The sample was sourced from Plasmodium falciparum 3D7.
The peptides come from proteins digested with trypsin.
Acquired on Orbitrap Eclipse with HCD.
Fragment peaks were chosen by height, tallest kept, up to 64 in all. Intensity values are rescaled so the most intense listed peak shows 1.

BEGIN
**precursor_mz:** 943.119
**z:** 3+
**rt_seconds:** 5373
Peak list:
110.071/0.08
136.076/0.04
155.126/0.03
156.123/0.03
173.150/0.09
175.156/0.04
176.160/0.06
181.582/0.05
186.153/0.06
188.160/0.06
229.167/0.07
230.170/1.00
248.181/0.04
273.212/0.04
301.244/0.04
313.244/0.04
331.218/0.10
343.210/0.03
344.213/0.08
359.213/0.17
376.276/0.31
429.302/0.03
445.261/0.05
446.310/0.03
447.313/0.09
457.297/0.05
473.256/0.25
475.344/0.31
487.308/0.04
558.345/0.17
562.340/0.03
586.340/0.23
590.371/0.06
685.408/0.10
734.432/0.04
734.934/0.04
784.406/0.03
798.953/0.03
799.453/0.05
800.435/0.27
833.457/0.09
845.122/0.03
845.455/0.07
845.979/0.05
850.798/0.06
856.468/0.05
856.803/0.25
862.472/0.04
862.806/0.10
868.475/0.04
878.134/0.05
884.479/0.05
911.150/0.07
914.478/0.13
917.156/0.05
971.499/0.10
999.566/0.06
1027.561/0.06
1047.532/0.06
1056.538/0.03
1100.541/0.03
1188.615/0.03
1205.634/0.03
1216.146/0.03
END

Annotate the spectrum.
376.28 = y1 +K[TMT6plex]; 475.34 = y2 +V; 590.37 = y3 +D; 833.46 = y6 +GGE; 359.21 = b1 +[TMT6plex]-E; 473.26 = b2 +N; 586.34 = b3 +I; 685.41 = b4 +V; 800.44 = b5 +D; 914.48 = b6 +N; 1027.56 = b7 +I; 331.22 = a1; 445.26 = a2; 558.35 = a3; 999.57 = a7; 230.17 = cleaved tag

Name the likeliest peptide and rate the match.
[TMT6plex]-ENIVDNIM[Oxidation]K[TMT6plex]ES[Phospho]S[Phospho]GGEDVK[TMT6plex] (prob. 99%)

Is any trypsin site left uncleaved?
Missed cleavages: 1; C-terminal to K9.